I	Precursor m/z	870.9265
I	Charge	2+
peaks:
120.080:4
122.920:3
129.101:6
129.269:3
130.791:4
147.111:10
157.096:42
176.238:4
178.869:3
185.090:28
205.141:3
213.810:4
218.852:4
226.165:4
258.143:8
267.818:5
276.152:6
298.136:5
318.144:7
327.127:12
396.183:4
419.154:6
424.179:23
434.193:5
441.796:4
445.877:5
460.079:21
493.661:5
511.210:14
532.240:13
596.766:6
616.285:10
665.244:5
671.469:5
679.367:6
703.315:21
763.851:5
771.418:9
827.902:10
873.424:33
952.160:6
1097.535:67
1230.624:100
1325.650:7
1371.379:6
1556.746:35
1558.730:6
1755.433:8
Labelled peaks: 147.111 y1 +K, 276.152 y2 +E, 616.285 y5 +PQD, 703.315 y6 +S, 873.424 y8 +GI, 1230.624 y11 +PFL, 1556.746 y14 +PND, 185.090 b2 +SP, 396.183 b4 +PN, 511.210 b5 +D, 129.101 y1-H2O, 258.143 y2-H2O, 157.096 a2, 327.127 int. PND, 424.179 int. PPND, 120.080 imm. F
Proposed peptides:
* SPPNDPFLGISPQDEK - 99%
Formula: C77H117N19O27 | Theoretical neutral mass: 1739.8366 Da | Mass error: +1.0 ppm | Share of listed intensity explained: 59% | Bond coverage: 8 of 15 | Neutral mass: 1739.838 Da | Cleavage: one end was not made by the enzyme

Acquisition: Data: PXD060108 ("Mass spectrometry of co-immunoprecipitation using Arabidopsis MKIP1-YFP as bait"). Material from Arabidopsis thaliana was analysed. The sample: strain: Col-0; extract: anti-YFP co-immunoprecipitate. Protein cleavage by trypsin. The measurements were made on Q Exactive. The software merged each recognised isotope cluster into one peak at charge 1.